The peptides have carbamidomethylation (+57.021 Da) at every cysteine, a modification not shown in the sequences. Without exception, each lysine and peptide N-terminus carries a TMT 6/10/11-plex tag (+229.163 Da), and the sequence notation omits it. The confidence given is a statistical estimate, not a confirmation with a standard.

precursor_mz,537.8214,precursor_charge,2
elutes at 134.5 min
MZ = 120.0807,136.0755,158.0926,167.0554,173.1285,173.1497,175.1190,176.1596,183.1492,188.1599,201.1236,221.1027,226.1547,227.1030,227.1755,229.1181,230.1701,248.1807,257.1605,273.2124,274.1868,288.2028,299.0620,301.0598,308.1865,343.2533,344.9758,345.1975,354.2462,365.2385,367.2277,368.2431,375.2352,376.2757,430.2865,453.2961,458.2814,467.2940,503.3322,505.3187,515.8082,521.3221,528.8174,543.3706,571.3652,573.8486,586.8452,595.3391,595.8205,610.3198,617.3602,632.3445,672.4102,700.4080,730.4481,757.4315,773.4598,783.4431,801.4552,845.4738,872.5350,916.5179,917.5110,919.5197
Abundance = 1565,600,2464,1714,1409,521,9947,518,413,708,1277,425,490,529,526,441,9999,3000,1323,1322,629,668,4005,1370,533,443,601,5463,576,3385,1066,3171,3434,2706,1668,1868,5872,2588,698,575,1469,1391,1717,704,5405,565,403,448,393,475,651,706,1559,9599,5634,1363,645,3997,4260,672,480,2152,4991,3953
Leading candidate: DLLETVR
Conf.: firm, 99%
Alternatives: none
Molecular formula: C44[13C]4H84N11[15N]O15 | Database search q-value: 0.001 | Protein match: Utrophin (UTRN, P46939) | Stretches of unproven order: none
Marked peaks: y1 (175.1190) | y2 (274.1868) | y3 (375.2352) | y5 (617.3602) | y6 (730.4481) | b1 (345.1975) | b2 (458.2814) | b3 (571.3652) | b4 (700.4080) | b5 (801.4552) | y1-NH3 (158.0926) | y2-NH3 (257.1605) | b5-H2O (783.4431) | a2 (430.2865) | a3 (543.3706) | a4 (672.4102) | a5 (773.4598) | precursor-H2O^2 (528.8174) | internal TV-CO (173.1285) | internal TV (201.1236) | internal LL (227.1755) | intact tag (230.1701)

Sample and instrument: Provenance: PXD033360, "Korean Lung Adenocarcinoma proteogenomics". Sample source (organism): Homo sapiens. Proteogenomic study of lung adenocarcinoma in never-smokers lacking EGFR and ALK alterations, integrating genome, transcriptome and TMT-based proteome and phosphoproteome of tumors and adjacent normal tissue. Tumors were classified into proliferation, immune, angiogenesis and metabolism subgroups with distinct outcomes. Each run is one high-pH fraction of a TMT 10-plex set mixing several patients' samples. Sample conditions: material: lung tissue; clinical group: never-smoker lung adenocarcinoma without EGFR or ALK alteration; extract: tryptic peptides, high-pH reversed-phase fraction, global proteome; fraction: 13. Protease for the digest: trypsin. Fragmentation by HCD; spectra measured on Q Exactive.